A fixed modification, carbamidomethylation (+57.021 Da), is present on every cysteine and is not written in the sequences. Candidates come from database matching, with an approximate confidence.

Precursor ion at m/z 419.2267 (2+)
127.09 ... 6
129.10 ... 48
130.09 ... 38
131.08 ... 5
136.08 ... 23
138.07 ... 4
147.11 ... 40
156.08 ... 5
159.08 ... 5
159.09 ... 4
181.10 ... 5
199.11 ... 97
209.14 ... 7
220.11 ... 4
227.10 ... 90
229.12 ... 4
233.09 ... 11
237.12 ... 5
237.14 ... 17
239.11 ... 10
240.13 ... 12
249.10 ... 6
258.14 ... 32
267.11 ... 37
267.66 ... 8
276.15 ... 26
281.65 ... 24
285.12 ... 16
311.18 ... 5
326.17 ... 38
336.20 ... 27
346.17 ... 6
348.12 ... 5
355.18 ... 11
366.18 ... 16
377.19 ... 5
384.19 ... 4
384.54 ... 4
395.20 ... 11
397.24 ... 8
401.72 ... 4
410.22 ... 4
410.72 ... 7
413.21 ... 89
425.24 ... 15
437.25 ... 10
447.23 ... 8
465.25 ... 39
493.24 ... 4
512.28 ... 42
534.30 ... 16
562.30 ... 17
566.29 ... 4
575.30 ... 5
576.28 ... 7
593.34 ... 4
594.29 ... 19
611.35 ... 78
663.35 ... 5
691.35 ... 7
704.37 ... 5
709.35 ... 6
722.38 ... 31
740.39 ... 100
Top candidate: PEVVHEK (confidence 0.99)
PTMs: none; Molecular formula: C37H60N10O12; Calculated mass: 836.4392 Da; Mass error: -0.4 ppm; Explained intensity: 82%; Backbone bonds with an ion: 6 of 6; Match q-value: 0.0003; Protein: Transcription initiation factor TFIID subunit 3 (LOC113499289, A0A7E5W4T5); Protein positions: 449-455; Organism: Trichoplusia ni; Precursor neutral mass: 836.439 Da; Peptide ends: one end was not made by the enzyme; Order not fixed by the main ion series: none
Ion assignments: 129.10: y1-H2O+, 130.09: y1-NH3+, 147.11: y1+, 199.11: a2+, 209.14: internal-VH-CO, 227.10: b2+, 229.12: internal-EV, 237.14: internal-VH, 239.11: internal-HE-CO, 249.10: internal-HE-H2O, 258.14: y2-H2O+, 267.11: internal-HE, 276.15: y2+, 281.65: b5++, 326.17: b3+, 336.20: internal-VVH, 346.17: b6++, 366.18: internal-VHE, 395.20: y3-H2O+, 397.24: a4+, 410.22: precursor-H2O++, 413.21: y3+, 425.24: b4+, 465.25: internal-EVVH, 512.28: y4+, 534.30: a5+, 562.30: b5+, 593.34: y5-H2O+, 611.35: y5+, 663.35: a6+, 691.35: b6+, 722.38: y6-H2O+, 740.39: y6+

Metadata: The biological source of the sample is Trichoplusia ni. Sample conditions: strain: High Five cells; material: purified recombinant human UBR4/KCMF1/CALM1 complex with copurified insect proteins; extract: HisTrap affinity and size-exclusion purification. Enzymatic digestion was performed using trypsin. Instrument: Orbitrap Exploris 480 (fragmentation by HCD).